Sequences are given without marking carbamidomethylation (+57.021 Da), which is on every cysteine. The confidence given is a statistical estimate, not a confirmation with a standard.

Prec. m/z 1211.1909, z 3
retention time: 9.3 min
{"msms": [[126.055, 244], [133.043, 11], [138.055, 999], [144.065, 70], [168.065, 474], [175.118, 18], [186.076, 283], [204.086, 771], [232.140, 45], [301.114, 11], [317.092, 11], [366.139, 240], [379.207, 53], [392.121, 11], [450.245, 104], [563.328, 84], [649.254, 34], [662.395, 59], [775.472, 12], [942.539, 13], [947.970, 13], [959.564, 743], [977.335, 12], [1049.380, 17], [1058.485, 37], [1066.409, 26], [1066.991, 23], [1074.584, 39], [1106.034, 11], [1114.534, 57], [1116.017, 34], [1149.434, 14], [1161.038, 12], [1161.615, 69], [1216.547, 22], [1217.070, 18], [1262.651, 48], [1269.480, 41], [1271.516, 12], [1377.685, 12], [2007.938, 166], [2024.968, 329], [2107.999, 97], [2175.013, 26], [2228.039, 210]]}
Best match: SSCGKENTSDPSLVIAFGR carrying about 1607 Da of N-glycan of unsettled composition
Certainty: 0.90
Precursor neutral mass: 3630.551 Da
Annotated peaks:
138.055 → oxonium HexNAc fragment
204.086 → oxonium HexNAc
959.564 → y9
168.065 → oxonium HexNAc-2H2O
2024.968 → Y0
186.076 → oxonium HexNAc-H2O
366.139 → oxonium HexHexNAc
2228.039 → Y1
450.245 → y4
563.328 → y5
144.065 → oxonium HexNAc fragment
1161.615 → y11
662.395 → y6
1114.534 → Y1(2+)
379.207 → y3
1262.651 → y12
232.140 → y2
1074.584 → y10
649.254 → b6
1066.409 → b10
175.118 → y1
1049.380 → b10-NH3
942.539 → y9-NH3
775.472 → y7
392.121 → b4
317.092 → b3-H2O
133.043 → Imm-C(cam)

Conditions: Protein digestion was performed with trypsin. Spectra were acquired on Orbitrap Fusion Lumos.